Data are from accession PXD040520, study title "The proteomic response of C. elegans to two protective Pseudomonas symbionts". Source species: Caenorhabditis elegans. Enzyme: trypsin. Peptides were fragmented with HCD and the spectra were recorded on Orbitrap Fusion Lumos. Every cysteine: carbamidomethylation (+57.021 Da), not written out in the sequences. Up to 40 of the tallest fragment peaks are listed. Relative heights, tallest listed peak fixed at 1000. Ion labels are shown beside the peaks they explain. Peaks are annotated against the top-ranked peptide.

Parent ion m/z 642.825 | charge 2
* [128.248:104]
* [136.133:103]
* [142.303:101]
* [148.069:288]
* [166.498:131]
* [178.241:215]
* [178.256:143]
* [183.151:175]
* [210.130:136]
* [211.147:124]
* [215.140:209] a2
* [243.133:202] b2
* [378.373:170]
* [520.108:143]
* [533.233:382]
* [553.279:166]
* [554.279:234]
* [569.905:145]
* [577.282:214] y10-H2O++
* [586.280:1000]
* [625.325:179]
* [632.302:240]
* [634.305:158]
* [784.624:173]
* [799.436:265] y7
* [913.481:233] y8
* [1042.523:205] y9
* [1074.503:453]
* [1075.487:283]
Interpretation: LEENSTHIVDK
ID confidence: probable, 90%
Molecular formula: C54H89N15O21 | Monoisotopic mass: 1283.6357 Da | Cleavages seen: 3 of 10 | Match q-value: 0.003 | Protein match: N-alpha-acetyltransferase 16, NatA auxiliary subunit (hpo-29, Q8WTL6) | Protein's organism: Caenorhabditis elegans